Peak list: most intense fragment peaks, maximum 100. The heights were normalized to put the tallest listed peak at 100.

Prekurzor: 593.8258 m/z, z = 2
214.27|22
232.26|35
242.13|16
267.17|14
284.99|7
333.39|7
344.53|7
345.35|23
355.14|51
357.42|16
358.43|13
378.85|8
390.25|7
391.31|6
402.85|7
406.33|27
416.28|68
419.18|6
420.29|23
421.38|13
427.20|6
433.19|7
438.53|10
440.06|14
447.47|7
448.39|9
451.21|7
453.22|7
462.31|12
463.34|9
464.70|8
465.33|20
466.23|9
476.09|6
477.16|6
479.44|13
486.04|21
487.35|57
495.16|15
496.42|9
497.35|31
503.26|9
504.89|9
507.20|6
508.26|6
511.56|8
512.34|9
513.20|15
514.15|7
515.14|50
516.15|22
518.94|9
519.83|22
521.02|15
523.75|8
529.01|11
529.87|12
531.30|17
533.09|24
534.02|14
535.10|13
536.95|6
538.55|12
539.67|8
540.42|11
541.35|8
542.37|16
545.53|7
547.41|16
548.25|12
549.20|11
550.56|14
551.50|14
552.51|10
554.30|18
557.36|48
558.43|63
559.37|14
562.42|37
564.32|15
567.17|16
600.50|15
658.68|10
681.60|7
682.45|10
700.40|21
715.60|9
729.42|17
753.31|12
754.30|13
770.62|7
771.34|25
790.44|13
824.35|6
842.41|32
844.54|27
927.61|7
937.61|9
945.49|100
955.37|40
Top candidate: (+57.02)-ALTDELAALGR, probability 65%
Precursor neutral mass: 1185.637 Da
Assigned peaks:
ion	m/z
y2	232.26
b2	242.13
y3	345.35
y4	416.28
y5	487.35
y6	600.50
b6-H2O	682.45
b6	700.40
y7	729.42
b7	771.34
b8-H2O	824.35
b8	842.41
y8	844.54
b9-H2O	937.61
y9	945.49
b9	955.37

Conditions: The analysed material came from Mus musculus. Experimental condition: material: heart ventricle lysate; treatment: no antibody (beads only). enzyme=trypsin. How were the spectra acquired? On LTQ Orbitrap Discovery, using CID. Fragment tolerance: 0.5 m/z.